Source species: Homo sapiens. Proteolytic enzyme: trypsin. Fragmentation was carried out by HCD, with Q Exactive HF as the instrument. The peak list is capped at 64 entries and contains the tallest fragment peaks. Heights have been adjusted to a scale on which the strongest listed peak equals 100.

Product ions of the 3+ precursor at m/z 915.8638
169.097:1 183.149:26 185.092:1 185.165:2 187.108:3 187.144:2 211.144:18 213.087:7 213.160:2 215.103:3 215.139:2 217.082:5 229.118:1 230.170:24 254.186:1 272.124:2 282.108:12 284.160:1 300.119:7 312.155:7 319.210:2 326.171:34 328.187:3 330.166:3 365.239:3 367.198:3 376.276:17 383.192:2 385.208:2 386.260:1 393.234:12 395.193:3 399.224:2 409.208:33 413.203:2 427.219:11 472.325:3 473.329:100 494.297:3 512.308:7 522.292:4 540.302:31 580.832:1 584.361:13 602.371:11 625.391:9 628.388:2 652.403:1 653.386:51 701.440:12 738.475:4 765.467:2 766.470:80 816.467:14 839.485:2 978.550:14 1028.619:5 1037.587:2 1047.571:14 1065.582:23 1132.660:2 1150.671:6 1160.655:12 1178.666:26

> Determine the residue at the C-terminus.
That is lysine (K).

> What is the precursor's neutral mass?
The expression (m/z − 1.00728) × 3 evaluates to 2744.570 Da.

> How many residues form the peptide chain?
A total of 20 residues.

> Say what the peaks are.
183.149 is LP-CO internal, 185.092 is PD-CO internal, 185.165 is LV-CO internal, 187.108 is VD-CO internal, 187.144 is TL-CO internal, 211.144 is LP internal, 213.087 is PD internal, 213.160 is LV internal, 215.103 is VD internal, 215.139 is TL internal, 217.082 is DT internal, 229.118 is LD internal, 230.170 is cleaved tag, 282.108 is PDS-H2O internal, 300.119 is PDS internal, 312.155 is LDT-H2O internal, 326.171 is LPD internal, 328.187 is LVD internal, 330.166 is LDT internal, 365.239 is a1, 376.276 is y1, 393.234 is b1, 413.203 is LPDS internal, 427.219 is PLDT internal, 473.329 is y2, 512.308 is a2, 522.292 is b2-H2O, 540.302 is b2, 584.361 is y3-H2O, 602.371 is y3, 625.391 is a3, 653.386 is b3, 701.440 is y4, 738.475 is a4, 766.470 is b4, 816.467 is y5, 978.550 is b6, 1028.619 is y7, 1037.587 is a7, 1047.571 is b7-H2O, 1065.582 is b7, 1150.671 is a8, 1160.655 is b8-H2O, 1178.666 is b8

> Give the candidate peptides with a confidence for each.
(+229.16)-YFILPDSLPLDTLLVDVEPK(+229.16)
Conf.: secure, 99%

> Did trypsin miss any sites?
Count: 0.

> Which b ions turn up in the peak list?
b1, b2, b3, b4, b6, b7 and b8.